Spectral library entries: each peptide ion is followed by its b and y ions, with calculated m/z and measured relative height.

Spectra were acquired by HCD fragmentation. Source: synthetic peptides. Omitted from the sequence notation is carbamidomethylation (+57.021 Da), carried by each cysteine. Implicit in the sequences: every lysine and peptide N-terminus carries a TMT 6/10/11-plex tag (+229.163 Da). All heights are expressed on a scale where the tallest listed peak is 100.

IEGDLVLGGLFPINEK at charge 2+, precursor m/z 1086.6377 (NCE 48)
<peaks>
#1 343.254 / 24 b1
#2 376.276 / 17 y1
#3 472.297 / 16 b2
#4 505.318 / 6 y2
#5 529.318 / 6 b3
#6 619.361 / 8 y3
#7 644.345 / 100 b4
#8 732.445 / 2 y4
#9 757.429 / 27 b5
#10 829.498 / 8 y5
#11 856.498 / 14 b6
#12 969.582 / 3 b7
#13 1026.603 / 3 b8
#14 1083.625 / 5 b9
</peaks>

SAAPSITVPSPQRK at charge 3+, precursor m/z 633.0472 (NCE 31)
<peaks>
#1 459.276 / 67 b3
#2 471.290 / 33 y6²⁺
#3 719.933 / 67 y11²⁺
#4 941.573 / 100 y6
</peaks>

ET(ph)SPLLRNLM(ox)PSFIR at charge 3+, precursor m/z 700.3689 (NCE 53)
<peaks>
#1 175.119 / 100 y1
#2 288.203 / 9 y2
#3 310.182 / 1 y5²⁺
#4 359.213 / 32 b1
#5 435.271 / 14 y3
#6 522.303 / 7 y4
#7 540.227 / 2 b2
#8 610.816 / 1 b8²⁺
#9 619.356 / 26 y5
#10 627.259 / 2 b3
#11 837.396 / 2 b5
</peaks>

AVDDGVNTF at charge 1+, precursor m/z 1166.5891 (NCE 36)
<peaks>
#1 301.207 / 63 b1
#2 400.276 / 29 b2
#3 515.303 / 56 b3
#4 630.330 / 100 b4
#5 687.351 / 70 b5
#6 786.419 / 19 b6
#7 900.462 / 18 b7
#8 1001.510 / 2 b8
</peaks>

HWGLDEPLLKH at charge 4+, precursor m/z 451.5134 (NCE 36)
<peaks>
#1 156.077 / 84 y1
#2 184.118 / 6 b1²⁺
#3 257.171 / 8 y2²⁺
#4 277.158 / 10 b2²⁺
#5 279.523 / 1 y5³⁺
#6 305.669 / 44 b3²⁺
#7 313.713 / 15 y3²⁺
#8 362.211 / 7 b4²⁺
#9 367.229 / 100 b1
#10 370.255 / 8 y4²⁺
#11 418.781 / 46 y5²⁺
#12 419.724 / 67 b5²⁺
#13 483.303 / 3 y6²⁺
#14 484.245 / 31 b6²⁺
#15 513.335 / 56 y2
#16 532.772 / 16 b7²⁺
#17 540.816 / 7 y7²⁺
#18 553.308 / 10 b2
#19 597.358 / 3 y8²⁺
#20 610.330 / 35 b3
#21 625.869 / 6 y9²⁺
#22 626.419 / 21 y3
#23 723.414 / 8 b4
#24 739.503 / 8 y4
#25 836.556 / 14 y5
#26 838.441 / 13 b5
#27 967.484 / 8 b6
#28 1080.625 / 1 y7
</peaks>

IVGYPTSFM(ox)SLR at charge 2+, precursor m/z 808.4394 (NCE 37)
<peaks>
#1 175.119 / 38 y1
#2 288.203 / 12 y2
#3 343.254 / 100 b1
#4 375.235 / 11 y3
#5 442.323 / 48 b2
#6 499.344 / 52 b3
#7 662.407 / 76 b4
#8 756.371 / 1 y6
#9 759.460 / 2 b5
#10 860.508 / 11 b6
#11 947.540 / 16 b7
#12 954.471 / 8 y8
#13 1094.608 / 8 b8
#14 1117.535 / 1 y9
#15 1174.556 / 7 y10
#16 1241.644 / 1 b9
#17 1273.625 / 7 y11
</peaks>

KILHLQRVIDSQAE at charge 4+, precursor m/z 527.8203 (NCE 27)
<peaks>
#1 148.060 / 44 y1
#2 219.098 / 24 y2
#3 350.760 / 1 b2²⁺
#4 407.302 / 3 b3²⁺
#5 449.971 / 2 b7³⁺
#6 475.831 / 5 b4²⁺
#7 482.994 / 1 b8³⁺
#8 520.689 / 4 b9³⁺
#9 532.373 / 1 b5²⁺
#10 559.031 / 21 b10³⁺
#11 588.042 / 29 b11³⁺
#12 630.728 / 100 b12³⁺
#13 654.407 / 41 b13³⁺
#14 881.559 / 2 b11²⁺
#15 945.588 / 2 b12²⁺
</peaks>